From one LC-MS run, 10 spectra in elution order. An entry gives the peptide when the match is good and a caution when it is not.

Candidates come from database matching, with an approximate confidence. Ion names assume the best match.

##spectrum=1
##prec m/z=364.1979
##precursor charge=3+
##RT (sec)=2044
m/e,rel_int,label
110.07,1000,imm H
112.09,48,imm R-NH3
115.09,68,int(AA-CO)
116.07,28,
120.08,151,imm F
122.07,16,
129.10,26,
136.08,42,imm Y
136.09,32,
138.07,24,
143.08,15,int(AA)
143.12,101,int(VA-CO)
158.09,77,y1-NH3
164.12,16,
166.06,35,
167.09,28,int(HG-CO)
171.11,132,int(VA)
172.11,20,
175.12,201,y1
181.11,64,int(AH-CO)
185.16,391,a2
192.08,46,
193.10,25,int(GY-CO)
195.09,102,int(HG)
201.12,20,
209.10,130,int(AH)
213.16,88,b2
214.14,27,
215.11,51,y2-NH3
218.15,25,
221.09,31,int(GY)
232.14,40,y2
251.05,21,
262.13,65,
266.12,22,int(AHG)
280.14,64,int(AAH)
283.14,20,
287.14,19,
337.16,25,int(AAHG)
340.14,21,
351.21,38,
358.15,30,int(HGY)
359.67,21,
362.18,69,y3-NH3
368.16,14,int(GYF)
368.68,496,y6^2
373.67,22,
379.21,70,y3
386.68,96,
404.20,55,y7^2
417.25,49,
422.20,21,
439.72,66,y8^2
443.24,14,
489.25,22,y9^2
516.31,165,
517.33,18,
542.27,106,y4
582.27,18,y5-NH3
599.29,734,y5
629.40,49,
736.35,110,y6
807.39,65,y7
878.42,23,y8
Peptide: IVAAHGYFGR 0.99
Mods: none; Share of listed intensity explained: 83%; Residues the ladder does not order: none

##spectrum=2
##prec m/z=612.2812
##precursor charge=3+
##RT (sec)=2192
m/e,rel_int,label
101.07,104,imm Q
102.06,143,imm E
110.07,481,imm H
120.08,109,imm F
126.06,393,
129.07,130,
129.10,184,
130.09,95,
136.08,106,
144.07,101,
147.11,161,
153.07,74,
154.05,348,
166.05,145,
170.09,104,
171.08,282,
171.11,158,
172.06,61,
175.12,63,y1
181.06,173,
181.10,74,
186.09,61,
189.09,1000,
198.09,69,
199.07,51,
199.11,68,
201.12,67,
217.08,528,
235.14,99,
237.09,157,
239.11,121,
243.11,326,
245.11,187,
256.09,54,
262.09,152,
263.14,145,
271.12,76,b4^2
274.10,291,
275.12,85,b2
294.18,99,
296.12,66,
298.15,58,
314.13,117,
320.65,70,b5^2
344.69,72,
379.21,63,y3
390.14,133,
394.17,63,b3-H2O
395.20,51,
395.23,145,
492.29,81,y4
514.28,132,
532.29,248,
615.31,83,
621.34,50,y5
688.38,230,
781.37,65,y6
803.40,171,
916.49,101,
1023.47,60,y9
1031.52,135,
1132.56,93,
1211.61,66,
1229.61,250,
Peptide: HHHEVATGGQC(+57.02)ELGFR 0.90
Mods: carbamidomethylation on C11; Share of listed intensity explained: 16%; Residues the ladder does not order: H3-E4, A6-T7, G8-Q10, G14-F15

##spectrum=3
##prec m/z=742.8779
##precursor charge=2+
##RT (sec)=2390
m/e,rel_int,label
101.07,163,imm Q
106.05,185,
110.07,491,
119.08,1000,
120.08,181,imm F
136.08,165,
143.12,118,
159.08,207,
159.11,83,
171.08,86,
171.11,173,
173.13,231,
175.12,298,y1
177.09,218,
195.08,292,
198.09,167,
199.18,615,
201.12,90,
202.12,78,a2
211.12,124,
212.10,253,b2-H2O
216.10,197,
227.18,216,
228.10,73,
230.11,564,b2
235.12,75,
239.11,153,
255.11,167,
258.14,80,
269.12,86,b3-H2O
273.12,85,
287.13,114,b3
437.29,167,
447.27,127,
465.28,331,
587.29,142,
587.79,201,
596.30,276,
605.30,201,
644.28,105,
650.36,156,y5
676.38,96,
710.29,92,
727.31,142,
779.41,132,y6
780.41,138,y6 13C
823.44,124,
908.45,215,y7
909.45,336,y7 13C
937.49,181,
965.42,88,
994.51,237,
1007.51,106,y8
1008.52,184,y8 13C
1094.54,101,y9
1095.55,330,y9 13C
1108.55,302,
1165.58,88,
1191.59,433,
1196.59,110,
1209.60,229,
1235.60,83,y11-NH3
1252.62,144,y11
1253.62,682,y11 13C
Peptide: TQGTSVEESQFLR isolated at M+3 0.90
Mods: none; Share of listed intensity explained: 33%; Protein: Uncharacterized protein (SEA0044, Q8GIS8); Position in protein: 60-72; Taxon: Synechococcus elongatus; Residues the ladder does not order: T1-Q2, S9-L12

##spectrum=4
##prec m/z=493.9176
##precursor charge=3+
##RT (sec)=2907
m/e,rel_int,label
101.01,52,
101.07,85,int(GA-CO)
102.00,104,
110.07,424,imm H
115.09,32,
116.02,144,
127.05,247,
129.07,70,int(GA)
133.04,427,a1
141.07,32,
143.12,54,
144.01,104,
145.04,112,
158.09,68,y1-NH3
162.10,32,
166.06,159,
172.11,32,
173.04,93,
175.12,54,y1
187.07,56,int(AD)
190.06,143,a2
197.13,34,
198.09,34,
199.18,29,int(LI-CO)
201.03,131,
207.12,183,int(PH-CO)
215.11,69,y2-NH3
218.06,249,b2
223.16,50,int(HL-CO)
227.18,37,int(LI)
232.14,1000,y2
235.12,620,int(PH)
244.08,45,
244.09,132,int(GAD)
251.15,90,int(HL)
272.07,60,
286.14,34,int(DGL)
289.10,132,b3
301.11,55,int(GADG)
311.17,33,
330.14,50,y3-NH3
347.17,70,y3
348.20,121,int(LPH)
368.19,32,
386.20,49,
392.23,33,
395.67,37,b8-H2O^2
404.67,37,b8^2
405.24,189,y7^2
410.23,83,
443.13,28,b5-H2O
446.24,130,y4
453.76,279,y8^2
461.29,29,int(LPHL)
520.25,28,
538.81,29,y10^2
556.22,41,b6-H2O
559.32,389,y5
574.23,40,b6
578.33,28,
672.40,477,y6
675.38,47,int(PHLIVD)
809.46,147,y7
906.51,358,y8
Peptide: C(+57.02)GADGLPHLIVDGR 0.99
Mods: carbamidomethylation on C1; Share of listed intensity explained: 78%; Protein: Photosystem I reaction center subunit III (psaF, P31083); Position in protein: 61-74; Taxon: Synechococcus sp.; Residues the ladder does not order: C1-G2, G5-L6

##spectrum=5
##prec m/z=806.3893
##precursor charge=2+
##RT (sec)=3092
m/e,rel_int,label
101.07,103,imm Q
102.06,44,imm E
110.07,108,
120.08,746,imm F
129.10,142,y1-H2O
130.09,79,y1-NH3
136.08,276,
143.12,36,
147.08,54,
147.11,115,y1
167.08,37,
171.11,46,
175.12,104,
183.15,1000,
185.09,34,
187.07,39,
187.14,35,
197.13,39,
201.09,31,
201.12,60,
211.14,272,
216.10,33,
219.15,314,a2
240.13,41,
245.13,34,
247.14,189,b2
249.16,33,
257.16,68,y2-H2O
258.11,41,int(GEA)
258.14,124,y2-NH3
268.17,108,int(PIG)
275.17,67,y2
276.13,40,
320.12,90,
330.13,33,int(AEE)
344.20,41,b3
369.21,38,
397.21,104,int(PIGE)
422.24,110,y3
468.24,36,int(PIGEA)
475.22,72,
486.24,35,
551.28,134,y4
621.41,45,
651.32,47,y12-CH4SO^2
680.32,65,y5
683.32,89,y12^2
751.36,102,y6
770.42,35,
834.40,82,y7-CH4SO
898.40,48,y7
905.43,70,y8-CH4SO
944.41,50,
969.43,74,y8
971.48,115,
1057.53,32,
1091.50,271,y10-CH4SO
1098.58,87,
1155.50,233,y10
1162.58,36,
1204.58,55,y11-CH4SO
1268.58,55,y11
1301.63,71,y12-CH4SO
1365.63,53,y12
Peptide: VFPIGEAM(+15.99)AEEFQK 0.99
Mods: oxidation on M8; Share of listed intensity explained: 57%; Protein: Phosphate-binding protein (Synpcc7942_2444, Q31KE5); Position in protein: 49-62; Taxon: Synechococcus elongatus; Residues the ladder does not order: V1-F2, G5-E6

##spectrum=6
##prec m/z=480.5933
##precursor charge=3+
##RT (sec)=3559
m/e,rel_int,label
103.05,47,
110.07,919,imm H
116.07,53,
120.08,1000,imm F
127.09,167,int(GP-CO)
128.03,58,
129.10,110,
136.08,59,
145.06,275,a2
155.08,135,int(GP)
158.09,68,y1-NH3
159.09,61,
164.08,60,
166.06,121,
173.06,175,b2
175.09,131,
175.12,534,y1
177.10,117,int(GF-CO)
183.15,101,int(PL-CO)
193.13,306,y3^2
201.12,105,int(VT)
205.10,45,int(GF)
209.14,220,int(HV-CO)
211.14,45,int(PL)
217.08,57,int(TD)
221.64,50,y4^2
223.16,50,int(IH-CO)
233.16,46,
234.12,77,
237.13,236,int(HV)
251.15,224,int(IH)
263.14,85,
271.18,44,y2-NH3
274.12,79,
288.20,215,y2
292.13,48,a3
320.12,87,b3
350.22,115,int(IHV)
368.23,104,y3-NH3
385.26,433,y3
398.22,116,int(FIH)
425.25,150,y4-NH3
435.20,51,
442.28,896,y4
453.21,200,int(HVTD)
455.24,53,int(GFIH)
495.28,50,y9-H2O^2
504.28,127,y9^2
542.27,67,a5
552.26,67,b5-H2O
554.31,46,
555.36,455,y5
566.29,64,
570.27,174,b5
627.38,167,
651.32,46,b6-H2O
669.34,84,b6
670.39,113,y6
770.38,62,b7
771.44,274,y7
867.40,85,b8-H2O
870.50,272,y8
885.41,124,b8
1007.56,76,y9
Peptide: N(+0.98)GFIHVTDLGPLR 0.99
Mods: deamidation on N1; Share of listed intensity explained: 88%; Residues the ladder does not order: N1-G2

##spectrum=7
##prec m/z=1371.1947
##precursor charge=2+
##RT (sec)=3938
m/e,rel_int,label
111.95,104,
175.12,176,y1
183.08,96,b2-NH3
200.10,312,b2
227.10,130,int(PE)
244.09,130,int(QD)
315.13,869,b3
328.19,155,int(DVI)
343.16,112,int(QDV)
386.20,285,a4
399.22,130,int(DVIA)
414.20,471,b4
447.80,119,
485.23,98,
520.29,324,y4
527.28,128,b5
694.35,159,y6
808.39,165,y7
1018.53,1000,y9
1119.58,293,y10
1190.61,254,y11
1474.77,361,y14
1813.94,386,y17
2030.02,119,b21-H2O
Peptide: AQDVIAN(+0.98)GGTPEIGNLATPINSSPFTR 0.85
Mods: deamidation on N7; Share of listed intensity explained: 95%; Protein: Photosystem I reaction center subunit XI (psaL, P95822); Position in protein: 2-28; Taxon: Synechococcus elongatus; Residues the ladder does not order: A1-Q2, A6-T10, P11-I13, G14-L16, P19-I20, P24-T26

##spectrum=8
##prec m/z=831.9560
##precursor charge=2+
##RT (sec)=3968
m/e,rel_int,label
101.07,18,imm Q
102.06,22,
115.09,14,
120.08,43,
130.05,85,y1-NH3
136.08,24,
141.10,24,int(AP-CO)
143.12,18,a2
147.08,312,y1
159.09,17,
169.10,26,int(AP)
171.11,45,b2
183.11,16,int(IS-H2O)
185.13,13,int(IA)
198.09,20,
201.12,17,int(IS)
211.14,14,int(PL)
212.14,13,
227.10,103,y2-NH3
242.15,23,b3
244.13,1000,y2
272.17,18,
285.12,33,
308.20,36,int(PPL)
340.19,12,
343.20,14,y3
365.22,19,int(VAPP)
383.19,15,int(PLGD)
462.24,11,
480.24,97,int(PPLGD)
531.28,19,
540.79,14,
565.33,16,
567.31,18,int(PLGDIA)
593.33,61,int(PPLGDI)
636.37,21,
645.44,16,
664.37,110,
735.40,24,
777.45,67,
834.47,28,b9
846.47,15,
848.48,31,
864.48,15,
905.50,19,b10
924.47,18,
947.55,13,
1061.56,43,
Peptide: AVAPPLGDIAISNTVPQ 0.80

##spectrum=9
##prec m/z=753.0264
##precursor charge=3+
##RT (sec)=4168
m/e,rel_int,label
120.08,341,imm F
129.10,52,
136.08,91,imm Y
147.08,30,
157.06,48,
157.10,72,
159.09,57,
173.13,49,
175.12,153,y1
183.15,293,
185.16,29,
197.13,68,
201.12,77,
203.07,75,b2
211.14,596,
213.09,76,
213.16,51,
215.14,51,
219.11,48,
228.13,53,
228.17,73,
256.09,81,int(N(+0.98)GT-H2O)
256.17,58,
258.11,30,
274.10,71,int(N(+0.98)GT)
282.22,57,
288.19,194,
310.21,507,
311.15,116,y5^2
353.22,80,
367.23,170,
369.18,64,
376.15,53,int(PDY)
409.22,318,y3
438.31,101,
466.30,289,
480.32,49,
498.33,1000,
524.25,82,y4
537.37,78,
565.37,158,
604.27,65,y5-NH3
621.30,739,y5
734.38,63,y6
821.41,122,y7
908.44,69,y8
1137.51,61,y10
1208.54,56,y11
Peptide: SDIN(+0.98)GTLSIFADNSSIPDYAR 0.90
Mods: deamidation on N4; Share of listed intensity explained: 36%; Protein: SLH domain-containing protein (sek0027, Q8GMR4); Position in protein: 152-172; Taxon: Synechococcus elongatus; Residues the ladder does not order: S1-D2, I3-F10, D12-N13, Y19-A20

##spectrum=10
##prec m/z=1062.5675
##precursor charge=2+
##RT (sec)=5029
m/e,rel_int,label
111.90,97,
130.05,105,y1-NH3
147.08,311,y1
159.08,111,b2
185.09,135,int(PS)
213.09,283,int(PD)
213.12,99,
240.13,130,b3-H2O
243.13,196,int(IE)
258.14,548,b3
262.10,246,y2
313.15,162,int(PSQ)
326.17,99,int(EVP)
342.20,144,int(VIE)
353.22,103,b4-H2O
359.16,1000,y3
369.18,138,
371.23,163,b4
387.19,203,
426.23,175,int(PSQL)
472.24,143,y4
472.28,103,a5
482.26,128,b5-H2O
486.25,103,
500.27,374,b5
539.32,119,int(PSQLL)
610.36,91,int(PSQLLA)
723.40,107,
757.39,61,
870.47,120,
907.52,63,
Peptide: SAVIEVPVTPSQLLAM(+15.99)LPDQ 0.90
Mods: oxidation on M16; Share of listed intensity explained: 83%; Protein: Uncharacterized protein (Synpcc7942_0013, Q31SC4); Position in protein: 216-235; Taxon: Synechococcus elongatus; Residues the ladder does not order: S1-A2, V6-M16

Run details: Species of origin: Synechococcus elongatus PCC 7942 = FACHB-805. Isolated thylakoid membranes digested in-solution with trypsin (Rapigest, ammonium bicarbonate), C18 StageTip desalting; nanoLC-MS/MS on a Q Exactive in data-dependent top-10 mode; label-free quantification in Progenesis QI. Experimental condition: strain: PCC 7942; material: isolated thylakoid membranes; genotype: wild type; medium: BG11; treatment: growth light (40 µmol photons m-2 s-1); time: 14 days. Proteolytic enzyme: trypsin. The mass spectrometer was Q Exactive.